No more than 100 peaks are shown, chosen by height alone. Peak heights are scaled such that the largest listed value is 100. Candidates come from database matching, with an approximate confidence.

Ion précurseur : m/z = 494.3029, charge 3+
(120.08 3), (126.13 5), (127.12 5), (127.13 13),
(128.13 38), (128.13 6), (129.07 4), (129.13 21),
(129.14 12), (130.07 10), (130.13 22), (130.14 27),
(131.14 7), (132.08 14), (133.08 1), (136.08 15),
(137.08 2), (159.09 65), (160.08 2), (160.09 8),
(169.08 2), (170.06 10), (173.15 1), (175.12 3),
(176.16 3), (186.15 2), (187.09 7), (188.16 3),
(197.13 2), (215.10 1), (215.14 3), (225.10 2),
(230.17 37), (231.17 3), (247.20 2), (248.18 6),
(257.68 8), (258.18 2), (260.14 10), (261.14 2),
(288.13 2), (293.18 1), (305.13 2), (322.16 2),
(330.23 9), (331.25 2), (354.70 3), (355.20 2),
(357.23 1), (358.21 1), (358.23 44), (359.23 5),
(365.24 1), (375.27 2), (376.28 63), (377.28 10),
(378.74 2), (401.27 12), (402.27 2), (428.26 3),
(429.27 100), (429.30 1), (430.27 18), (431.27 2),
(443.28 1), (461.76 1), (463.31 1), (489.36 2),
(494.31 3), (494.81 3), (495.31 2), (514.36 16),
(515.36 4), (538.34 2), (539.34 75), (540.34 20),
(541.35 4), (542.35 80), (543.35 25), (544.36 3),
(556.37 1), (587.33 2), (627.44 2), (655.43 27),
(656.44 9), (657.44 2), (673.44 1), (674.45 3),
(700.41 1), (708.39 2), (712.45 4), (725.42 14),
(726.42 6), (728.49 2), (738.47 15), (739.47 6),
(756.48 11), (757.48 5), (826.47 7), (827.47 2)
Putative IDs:
#1 (tmt)-QAIITWYK(tmt), very high, 99%
Precursor mass error: +0.9 ppm
Intensity explained: 88%
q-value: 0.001
Protein match: Basement membrane-specific heparan sulfate proteoglycan core protein (HSPG2, P98160)
Location: 2658-2665
Precursor neutral mass: 1479.887 Da
Specificity: one end was not made by the enzyme
Stretches of unproven order: none
Fragment annotation: 376.28 = y(1)+ | 539.34 = y(2)+ | 725.42 = y(3)+ | 826.47 = y(4)+ | 358.23 = b(1)+ | 429.27 = b(2)+ | 542.35 = b(3)+ | 655.43 = b(4)+ | 756.48 = b(5)+ | 708.39 = y(3)-NH3+ | 354.70 = y(3)-NH3++ | 461.76 = y(5)-NH3++ | 738.47 = b(5)-H2O+ | 330.23 = a(1)+ | 401.27 = a(2)+ | 514.36 = a(3)+ | 627.44 = a(4)+ | 728.49 = a(5)+ | 494.31 = precursor+++ | 197.13 = internal IT-H2O | 215.14 = internal IT | 260.14 = internal TW-CO | 288.13 = internal TW | 136.08 = immonium Y | 159.09 = immonium W | 230.17 = tag ion | 126.13 = tag reporter | 127.12 = tag reporter | 127.13 = tag reporter | 128.13 = tag reporter | 128.13 = tag reporter | 129.13 = tag reporter | 129.14 = tag reporter | 130.13 = tag reporter | 130.14 = tag reporter | 131.14 = tag reporter | 137.08 = immonium Y M+1 | 160.09 = immonium W M+1 | 231.17 = tag ion M+1 | 261.14 = internal TW-CO M+1 | 355.20 = y(3)-NH3++ M+1 | 359.23 = b(1)+ M+1 | 377.28 = y(1)+ M+1 | 402.27 = a(2)+ M+1 | 430.27 = b(2)+ M+1 | 431.27 = b(2)+ M+2 | 515.36 = a(3)+ M+1 | 540.34 = y(2)+ M+1 | 541.35 = y(2)+ M+2 | 543.35 = b(3)+ M+1 | 544.36 = b(3)+ M+2 | 656.44 = b(4)+ M+1 | 657.44 = b(4)+ M+2 | 726.42 = y(3)+ M+1 | 739.47 = b(5)-H2O+ M+1 | 757.48 = b(5)+ M+1 | 827.47 = y(4)+ M+1

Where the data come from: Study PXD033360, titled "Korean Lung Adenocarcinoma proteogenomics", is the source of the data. Source species: Homo sapiens. Proteolysis was carried out with trypsin. Acquisition details: instrument Q Exactive, fragmentation HCD.